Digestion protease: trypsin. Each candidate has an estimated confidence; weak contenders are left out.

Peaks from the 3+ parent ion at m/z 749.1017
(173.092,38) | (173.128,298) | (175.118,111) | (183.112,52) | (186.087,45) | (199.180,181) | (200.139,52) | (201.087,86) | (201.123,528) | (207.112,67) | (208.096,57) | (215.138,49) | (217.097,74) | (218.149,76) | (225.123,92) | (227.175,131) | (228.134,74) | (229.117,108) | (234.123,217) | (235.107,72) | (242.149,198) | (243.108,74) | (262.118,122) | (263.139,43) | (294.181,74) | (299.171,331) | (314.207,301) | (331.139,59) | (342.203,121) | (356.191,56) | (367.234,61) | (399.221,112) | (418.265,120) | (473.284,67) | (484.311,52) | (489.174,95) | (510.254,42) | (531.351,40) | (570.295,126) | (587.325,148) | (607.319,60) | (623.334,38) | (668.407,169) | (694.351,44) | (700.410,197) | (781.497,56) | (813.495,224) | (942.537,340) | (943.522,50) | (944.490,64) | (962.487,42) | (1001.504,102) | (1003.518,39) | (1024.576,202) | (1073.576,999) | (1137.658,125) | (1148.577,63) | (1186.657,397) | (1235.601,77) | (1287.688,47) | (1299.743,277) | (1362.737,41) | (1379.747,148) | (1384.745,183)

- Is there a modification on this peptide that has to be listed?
  No, there is none to report.

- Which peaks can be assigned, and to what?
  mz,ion
218.149,y2 +AK
418.265,y4 +SI
531.351,y5 +L
668.407,y6 +H
781.497,y7 +L
1024.576,y9 +DQ
1137.658,y10 +I
1379.747,y12 +NQ
242.149,b2 +IQ
299.171,b3 +G
200.139,y2-H2O
201.123,y2-NH3
314.207,y3-NH3
1362.737,y12-NH3
225.123,b2-NH3
623.334,b6-NH3
342.203,int ILD
356.191,int LNQ
399.221,int GILD

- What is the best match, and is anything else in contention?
  IQGILDLLNQIDQLHLSIAK
P(correct): 0.99